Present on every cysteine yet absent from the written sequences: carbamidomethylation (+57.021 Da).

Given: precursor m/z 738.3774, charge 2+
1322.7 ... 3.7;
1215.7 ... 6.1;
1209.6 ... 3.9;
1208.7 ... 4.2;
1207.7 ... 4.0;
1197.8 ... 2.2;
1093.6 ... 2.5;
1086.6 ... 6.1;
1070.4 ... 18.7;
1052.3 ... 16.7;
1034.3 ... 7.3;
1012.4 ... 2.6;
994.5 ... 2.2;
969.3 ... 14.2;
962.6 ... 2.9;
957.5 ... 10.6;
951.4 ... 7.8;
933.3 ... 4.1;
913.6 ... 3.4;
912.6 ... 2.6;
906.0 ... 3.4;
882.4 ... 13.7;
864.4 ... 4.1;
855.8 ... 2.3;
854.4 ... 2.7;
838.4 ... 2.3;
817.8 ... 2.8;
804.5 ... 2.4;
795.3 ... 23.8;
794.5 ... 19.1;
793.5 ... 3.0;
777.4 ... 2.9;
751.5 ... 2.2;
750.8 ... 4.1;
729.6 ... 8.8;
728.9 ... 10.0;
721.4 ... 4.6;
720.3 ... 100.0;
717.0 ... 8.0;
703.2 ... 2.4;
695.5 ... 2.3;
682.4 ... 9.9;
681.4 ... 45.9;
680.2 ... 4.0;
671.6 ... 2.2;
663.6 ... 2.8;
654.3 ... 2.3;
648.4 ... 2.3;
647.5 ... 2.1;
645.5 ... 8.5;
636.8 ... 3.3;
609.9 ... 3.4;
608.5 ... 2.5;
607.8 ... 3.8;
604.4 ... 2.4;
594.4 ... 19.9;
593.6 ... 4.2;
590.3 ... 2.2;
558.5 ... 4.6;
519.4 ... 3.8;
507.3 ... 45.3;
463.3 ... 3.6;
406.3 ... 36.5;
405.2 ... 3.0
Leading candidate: FLEEYLSSTPQR[Label:13C(6)], probability 0.99
PTMs: a heavy SILAC label on R12; Theoretical neutral mass: 1474.7399 Da; Error: +0.2 ppm; Backbone bonds with an ion: 8 of 11; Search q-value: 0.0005; Source protein: Dolichyl-diphosphooligosaccharide--protein glycosyltransferase subunit DAD1 (Dad1, P61804); Position in protein: 12-23; Taxon: Mus musculus; Measured neutral mass: 1474.740 Da; Order not fixed by the main ion series: F1-L2, P10-R12
Peaks accounted for:
y3 406.3
y4 507.3
b4 519.4
y5 594.4
a5 654.3
y6 681.4
b5 682.4
prec-H2O 2+ 729.6
y7 794.5
b6 795.3
a7 854.4
b7-H2O 864.4
b7 882.4
b8-H2O 951.4
y8 957.5
b8 969.3
b9 1070.4
y9 1086.6
y10 1215.7

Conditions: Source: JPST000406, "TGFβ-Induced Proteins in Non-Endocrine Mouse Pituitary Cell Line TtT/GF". The sample originates from Mus musculus. Sample details: strain: TtT/GF; material: cultured cells; silac mix: vehicle (light) and TGFβ (heavy); fraction: fraction 4. The protein sample was treated with trypsin for digestion. Instrument of acquisition: LTQ Orbitrap. Fragment masses are of low resolution, good to about 0.5 m/z.